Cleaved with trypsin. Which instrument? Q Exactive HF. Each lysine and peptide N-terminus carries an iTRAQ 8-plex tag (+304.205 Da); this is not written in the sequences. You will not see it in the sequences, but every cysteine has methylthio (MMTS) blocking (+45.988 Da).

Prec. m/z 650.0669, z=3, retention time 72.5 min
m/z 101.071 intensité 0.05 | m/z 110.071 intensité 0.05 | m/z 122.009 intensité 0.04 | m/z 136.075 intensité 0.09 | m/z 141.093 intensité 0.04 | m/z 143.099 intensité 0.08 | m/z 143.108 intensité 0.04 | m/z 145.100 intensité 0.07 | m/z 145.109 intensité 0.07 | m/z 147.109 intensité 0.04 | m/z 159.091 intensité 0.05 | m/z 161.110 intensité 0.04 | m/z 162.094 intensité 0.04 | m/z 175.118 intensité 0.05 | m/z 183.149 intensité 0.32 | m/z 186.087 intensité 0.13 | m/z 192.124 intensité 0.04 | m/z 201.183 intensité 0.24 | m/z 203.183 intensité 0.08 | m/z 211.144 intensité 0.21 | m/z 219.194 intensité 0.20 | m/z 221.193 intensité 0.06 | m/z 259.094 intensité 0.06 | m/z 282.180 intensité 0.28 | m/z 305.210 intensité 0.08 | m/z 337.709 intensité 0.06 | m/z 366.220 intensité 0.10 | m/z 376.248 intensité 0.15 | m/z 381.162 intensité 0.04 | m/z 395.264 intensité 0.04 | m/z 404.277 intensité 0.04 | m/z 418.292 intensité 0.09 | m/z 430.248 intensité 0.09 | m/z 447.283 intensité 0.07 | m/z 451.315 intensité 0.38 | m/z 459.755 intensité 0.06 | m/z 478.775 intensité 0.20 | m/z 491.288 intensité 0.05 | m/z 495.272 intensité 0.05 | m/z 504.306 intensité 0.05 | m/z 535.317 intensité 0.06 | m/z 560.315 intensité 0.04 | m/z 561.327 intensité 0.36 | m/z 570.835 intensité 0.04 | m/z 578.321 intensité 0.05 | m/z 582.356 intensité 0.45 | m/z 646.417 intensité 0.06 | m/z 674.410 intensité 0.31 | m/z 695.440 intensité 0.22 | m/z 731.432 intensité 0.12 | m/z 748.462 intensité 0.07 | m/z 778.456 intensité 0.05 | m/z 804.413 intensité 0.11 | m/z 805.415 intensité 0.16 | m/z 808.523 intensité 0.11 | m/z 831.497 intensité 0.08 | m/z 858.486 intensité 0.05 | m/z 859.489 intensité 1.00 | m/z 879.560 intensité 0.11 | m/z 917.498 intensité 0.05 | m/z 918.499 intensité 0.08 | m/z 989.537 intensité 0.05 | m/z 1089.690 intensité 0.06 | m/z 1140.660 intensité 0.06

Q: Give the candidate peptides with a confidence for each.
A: AAGGIGQPLALLMK
Conf.: firm

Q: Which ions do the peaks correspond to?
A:
| m/z | ion |
|---|---|
| 101.07 | imm. Q |
| 183.15 | internal PL-CO |
| 186.09 | internal GQ |
| 211.14 | internal PL |
| 282.18 | internal PLA |
| 305.21 | tag ion |
| 376.25 | b1 |
| 395.26 | internal PLAL |
| 447.28 | b2 |
| 451.32 | y1 |
| 504.31 | b3 |
| 561.33 | b4 |
| 582.36 | y2 |
| 646.42 | a5 |
| 674.41 | b5 |
| 695.44 | y3 |
| 731.43 | b6 |
| 778.46 | y13-NH3++ |
| 808.52 | y4 |
| 831.50 | a7 |
| 859.49 | b7 |
| 879.56 | y5 |
| 1089.69 | y7 |
| 1140.66 | b10 |

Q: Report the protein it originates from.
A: Malate dehydrogenase (LOC123147663, A0A3B5Z5T0), residues 35 to 48 (other genes whose proteins hold it: 2).

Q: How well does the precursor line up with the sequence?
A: The expected m/z is 650.0673, making the error -0.6 ppm.

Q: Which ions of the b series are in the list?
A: b1, b2, b3, b4, b5, b6, b7 and b10.

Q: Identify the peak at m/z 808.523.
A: The ion y4 gives the peak at m/z 808.523; it corresponds to the last 4 residues (LLMK), charge 1+.